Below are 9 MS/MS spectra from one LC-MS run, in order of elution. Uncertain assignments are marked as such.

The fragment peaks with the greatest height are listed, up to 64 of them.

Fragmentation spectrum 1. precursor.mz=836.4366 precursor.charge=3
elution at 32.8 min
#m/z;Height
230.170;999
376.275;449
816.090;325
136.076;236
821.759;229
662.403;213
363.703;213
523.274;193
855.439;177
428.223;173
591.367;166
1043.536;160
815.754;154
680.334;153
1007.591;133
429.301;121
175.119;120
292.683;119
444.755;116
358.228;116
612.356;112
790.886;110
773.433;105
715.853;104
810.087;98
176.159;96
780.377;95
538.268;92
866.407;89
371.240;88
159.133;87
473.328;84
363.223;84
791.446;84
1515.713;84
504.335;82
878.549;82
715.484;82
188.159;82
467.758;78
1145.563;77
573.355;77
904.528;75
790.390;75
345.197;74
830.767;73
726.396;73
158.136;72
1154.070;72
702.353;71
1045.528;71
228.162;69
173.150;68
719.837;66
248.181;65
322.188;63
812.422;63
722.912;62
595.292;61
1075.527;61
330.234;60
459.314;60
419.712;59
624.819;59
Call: (+229.16)-QK(+229.16)YEETQAELEASQK(+229.16), carrying a calcium ion in place of two protons (+37.947 Da) at an undetermined site
Probability correct: 0.90
Also possible: none in contention
Assignments:
136.076: immonium Y
230.170: cleaved tag
330.234: a1
358.228: b1
376.275: y1
504.335: y2
523.274: b4++
573.355: y3-H2O
591.367: y3
662.403: y4
702.353: b7++
715.484: b2
773.433: y5-H2O
791.446: y5
830.767: prec-NH3+++
878.549: b3
904.528: y6
1075.527: y14++

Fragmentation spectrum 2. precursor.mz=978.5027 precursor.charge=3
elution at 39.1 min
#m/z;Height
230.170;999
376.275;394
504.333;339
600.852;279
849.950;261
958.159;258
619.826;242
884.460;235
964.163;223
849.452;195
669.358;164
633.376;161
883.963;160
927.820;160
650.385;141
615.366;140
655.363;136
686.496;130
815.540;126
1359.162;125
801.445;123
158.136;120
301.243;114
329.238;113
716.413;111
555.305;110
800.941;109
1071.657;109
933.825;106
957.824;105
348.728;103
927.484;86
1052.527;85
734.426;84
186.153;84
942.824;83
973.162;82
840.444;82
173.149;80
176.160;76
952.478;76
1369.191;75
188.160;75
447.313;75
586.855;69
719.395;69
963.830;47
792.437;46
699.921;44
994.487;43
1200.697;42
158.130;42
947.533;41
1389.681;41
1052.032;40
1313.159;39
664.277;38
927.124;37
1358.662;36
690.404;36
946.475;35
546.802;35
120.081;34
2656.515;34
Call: unassigned

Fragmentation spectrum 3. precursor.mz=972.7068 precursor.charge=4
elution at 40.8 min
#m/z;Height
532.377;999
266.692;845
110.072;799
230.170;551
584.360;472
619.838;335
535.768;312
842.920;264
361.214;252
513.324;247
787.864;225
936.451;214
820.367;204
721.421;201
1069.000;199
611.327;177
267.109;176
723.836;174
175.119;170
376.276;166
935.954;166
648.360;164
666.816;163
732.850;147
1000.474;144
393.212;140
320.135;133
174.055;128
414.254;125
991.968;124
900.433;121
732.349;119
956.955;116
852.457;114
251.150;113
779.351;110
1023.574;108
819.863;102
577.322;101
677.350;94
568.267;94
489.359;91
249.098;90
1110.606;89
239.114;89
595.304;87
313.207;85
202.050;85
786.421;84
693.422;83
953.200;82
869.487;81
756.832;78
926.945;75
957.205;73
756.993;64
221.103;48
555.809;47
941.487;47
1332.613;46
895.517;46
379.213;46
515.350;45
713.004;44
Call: (+229.16)-M(+15.99)TVAHMW(+31.99)FDNQIHEADTTEDQSGATFDK(+229.16)R
Probability correct: 0.50
Also possible: (+229.16)-M(+15.99)TVAHM(+31.99)WFDNQIHEADTTEDQSGATFDK(+229.16)R, 0.35
Same sequence; the site is what is uncertain.
Assignments, assuming the first:
110.072: immonium H
175.119: y1
230.170: cleaved tag
239.114: HE-CO internal
249.098: HE-H2O internal
251.150: IH internal
266.692: y2++
267.109: HE internal
393.212: b5++
414.254: b2-CH4SO
513.324: b3-CH4SO
515.350: y2-NH3
532.377: y2
555.809: y8++
577.322: b3
584.360: b4-CH4SO
611.327: y9-NH3++
619.838: y9++
648.360: b4
677.350: y10++
713.004: y17+++
721.421: b5-CH4SO
819.863: b11++
842.920: y13++
852.457: b6-CH4SO
895.517: y5
900.433: y14++
926.945: y15-H2O++
935.954: y15++
936.451: y15++ isotope
991.968: y16-NH3++
1000.474: y16++
1023.574: y7
1069.000: y17++
1110.606: y8

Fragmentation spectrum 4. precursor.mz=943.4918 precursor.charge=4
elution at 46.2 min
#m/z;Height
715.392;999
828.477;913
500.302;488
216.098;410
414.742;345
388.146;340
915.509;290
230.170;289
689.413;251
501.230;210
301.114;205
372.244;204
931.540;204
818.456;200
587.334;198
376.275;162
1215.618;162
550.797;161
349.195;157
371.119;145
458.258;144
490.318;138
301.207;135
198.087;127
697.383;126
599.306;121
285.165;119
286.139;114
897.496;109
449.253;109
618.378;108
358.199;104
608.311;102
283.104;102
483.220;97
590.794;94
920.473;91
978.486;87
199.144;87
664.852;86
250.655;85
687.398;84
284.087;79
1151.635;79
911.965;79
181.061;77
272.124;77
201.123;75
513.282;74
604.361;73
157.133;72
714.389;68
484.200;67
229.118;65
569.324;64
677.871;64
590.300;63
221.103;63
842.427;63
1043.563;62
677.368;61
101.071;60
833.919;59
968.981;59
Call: (+229.16)-AAQEQELESLREQLASVNHNIEEVEADMK(+229.16) picked at isotope +2
Probability correct: 0.40
Also possible: none in contention
Assignments:
101.071: immonium Q
230.170: cleaved tag
301.207: b1
372.244: b2
376.275: y1
500.302: b3

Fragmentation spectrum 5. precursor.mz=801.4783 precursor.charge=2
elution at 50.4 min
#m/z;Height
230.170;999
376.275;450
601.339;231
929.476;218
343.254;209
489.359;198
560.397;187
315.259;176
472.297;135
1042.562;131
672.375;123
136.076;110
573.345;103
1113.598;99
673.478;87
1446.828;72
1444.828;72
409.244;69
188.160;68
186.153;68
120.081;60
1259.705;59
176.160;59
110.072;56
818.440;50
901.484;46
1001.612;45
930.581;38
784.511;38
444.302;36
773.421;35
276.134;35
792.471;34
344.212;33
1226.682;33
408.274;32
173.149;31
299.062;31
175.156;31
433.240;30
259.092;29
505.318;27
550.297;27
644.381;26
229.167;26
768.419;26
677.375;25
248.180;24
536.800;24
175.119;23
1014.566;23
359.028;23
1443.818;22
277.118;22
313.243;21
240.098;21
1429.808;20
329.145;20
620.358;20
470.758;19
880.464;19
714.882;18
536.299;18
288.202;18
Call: no peptide assigned

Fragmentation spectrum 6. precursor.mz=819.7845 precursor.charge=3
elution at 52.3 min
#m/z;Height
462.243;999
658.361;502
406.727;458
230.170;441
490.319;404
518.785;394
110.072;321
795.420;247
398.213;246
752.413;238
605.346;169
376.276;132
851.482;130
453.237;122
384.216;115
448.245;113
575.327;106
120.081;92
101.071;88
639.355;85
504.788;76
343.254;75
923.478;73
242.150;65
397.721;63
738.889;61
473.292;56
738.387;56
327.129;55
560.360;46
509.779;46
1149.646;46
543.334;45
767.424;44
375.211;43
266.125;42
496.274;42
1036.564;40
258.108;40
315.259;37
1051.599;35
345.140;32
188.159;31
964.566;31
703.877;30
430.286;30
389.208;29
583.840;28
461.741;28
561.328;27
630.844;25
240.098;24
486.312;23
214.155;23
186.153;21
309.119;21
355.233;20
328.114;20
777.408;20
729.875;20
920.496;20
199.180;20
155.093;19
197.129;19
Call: (+229.16)-LE(+14.02)GDHQLLQESLVFDNK(+229.16)
Probability correct: 0.90
Also possible: none in contention
PTMs: a TMT 6/10/11-plex tag on the N-terminus, methylation on E2 and a TMT 6/10/11-plex tag on K17
Formula: C104[13C]8H179N25[15N]2O34
Bond coverage: 16 of 16
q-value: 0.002
Assignments:
101.071: immonium Q
110.072: immonium H
120.081: immonium F
214.155: QL-CO internal
230.170: cleaved tag
240.098: QE-H2O internal
242.150: QL internal
258.108: QE internal
266.125: HQ internal
315.259: a1
327.129: QES-H2O internal
343.254: b1
345.140: QES internal
355.233: QLL internal
376.276: y1
389.208: b5-H2O++
398.213: b5++
453.237: b6-H2O++
462.243: b6++
473.292: y2-NH3
486.312: b2
490.319: y2
509.779: b7-H2O++
518.785: b7++
543.334: b3
575.327: b8++
605.346: y3
630.844: b9-NH3++
639.355: b9++
658.361: b4
703.877: b10++
738.387: b11-H2O++
738.889: b11-H2O++ isotope
752.413: y4
767.424: a5
777.408: b5-H2O
795.420: b5
851.482: y5
923.478: b6
964.566: y6
1036.564: b7
1051.599: y7
1149.646: b8

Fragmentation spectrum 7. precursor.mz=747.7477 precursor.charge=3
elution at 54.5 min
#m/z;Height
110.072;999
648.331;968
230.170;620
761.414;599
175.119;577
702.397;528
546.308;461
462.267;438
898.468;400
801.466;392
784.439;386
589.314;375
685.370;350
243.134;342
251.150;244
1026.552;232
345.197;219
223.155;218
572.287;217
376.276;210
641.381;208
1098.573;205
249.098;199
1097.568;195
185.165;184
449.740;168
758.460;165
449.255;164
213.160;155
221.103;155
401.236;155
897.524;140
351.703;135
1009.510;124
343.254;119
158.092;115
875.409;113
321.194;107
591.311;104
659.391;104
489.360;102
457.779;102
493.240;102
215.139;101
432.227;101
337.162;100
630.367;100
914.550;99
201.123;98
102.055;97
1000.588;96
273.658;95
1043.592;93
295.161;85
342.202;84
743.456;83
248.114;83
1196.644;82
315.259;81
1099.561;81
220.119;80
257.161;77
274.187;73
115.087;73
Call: (+229.16)-DSRLVLEVAQHLGESTVR picked at isotope +3
Probability correct: 0.85
Also possible: none in contention
PTMs: a TMT 6/10/11-plex tag on the N-terminus
Formula: C93[13C]4H165N28[15N]O31
Bond coverage: 11 of 17
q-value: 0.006
Assignments:
102.055: immonium E
110.072: immonium H
158.092: y1-NH3
175.119: y1
230.170: cleaved tag
257.161: y2-NH3
274.187: y2
337.162: AQH internal
342.202: b4-H2O++
345.197: b1
432.227: b2
449.740: y8++
462.267: y4
591.311: y5
648.331: y6
761.414: y7
898.468: y8
1009.510: y9-NH3
1097.568: y10
1098.573: y10 isotope
1196.644: y11

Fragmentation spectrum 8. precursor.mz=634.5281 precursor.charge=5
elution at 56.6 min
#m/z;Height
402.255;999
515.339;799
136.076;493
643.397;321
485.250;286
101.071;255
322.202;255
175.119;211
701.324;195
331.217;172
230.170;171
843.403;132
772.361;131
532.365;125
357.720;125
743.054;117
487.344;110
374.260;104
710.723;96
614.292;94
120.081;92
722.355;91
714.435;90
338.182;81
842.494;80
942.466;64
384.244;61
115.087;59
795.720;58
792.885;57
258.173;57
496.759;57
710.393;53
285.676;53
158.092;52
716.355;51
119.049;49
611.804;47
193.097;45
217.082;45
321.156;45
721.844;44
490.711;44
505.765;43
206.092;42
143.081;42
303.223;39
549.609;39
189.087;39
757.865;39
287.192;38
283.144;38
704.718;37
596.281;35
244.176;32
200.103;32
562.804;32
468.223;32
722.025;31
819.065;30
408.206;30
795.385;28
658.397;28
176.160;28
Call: (+229.16)-TAIQAAGYPDK(+229.16)VVIGMDVAASEFYR plus a calcium ion in place of two protons (+37.947 Da), site not determined
Probability correct: 0.90
Also possible: none in contention
Assignments:
101.071: immonium Q
115.087: AA-CO internal
120.081: immonium F
136.076: immonium Y
143.081: AA internal
158.092: y1-NH3
175.119: y1
189.087: SE-CO internal
200.103: QA internal
217.082: SE internal
230.170: cleaved tag
303.223: a1
321.156: y2-NH3
331.217: b1
338.182: y2
374.260: a2
384.244: b2-H2O
402.255: b2
468.223: y3-NH3
485.250: y3
487.344: a3
515.339: b3
596.281: y4-H2O
614.292: y4
643.397: b4
701.324: y5
714.435: b5
722.025: y17+++
772.361: y6
795.385: y19+++
795.720: y19+++ isotope
819.065: y20+++
842.494: b7
843.403: y7
942.466: y8

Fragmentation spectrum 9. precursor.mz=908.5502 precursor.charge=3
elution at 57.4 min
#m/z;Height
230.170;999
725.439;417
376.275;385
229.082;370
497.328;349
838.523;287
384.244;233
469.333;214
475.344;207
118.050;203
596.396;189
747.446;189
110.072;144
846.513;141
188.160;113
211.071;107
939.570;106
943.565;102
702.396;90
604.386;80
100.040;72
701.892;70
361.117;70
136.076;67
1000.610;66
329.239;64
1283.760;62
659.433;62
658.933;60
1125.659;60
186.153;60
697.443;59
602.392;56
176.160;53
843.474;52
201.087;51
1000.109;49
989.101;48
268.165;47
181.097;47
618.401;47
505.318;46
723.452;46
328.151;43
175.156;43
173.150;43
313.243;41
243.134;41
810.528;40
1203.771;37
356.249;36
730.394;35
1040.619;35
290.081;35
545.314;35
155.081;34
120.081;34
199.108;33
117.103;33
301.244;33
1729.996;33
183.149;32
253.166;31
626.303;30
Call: (+229.16)-PGIVELPTLEELK(+229.16)VE(+14.02)EVK(+229.16)
Probability correct: 0.50
Also possible: (+229.16)-PGIVELPTLEELK(+229.16)VEE(+14.02)VK(+229.16), 0.40
Same sequence; the site is what is uncertain.
Assignments, assuming the first:
181.097: PT-H2O internal
199.108: PT internal
230.170: cleaved tag
243.134: EL internal
356.249: a2
376.275: y1
384.244: b2
469.333: a3
475.344: y2
497.328: b3
596.396: b4
602.392: y6++
604.386: y3
658.933: y7++
659.433: y7++ isotope
697.443: a5
723.452: y8++
725.439: b5
747.446: y4
810.528: a6
838.523: b6
846.513: y5
939.570: b13++
943.565: y12++
989.101: b14++
1000.109: y13++
1000.610: y13++ isotope
1203.771: y6

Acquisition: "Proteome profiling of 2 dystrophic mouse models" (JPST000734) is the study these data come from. The sample derives from Mus musculus. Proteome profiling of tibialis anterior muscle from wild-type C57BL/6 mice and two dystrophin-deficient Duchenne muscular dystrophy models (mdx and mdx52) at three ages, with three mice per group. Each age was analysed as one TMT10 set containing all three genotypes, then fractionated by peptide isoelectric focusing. Recorded for this sample: strain: C57BL/6 background; material: tibialis anterior muscle; health: mixed: healthy and Duchenne muscular dystrophy models; multiplexed genotypes: wild type, mdx, mdx52 (3 mice each); fraction: IEF fraction 50. Digestion of the proteins employed trypsin. The fragmentation method was HCD, and the measurements were made on Q Exactive.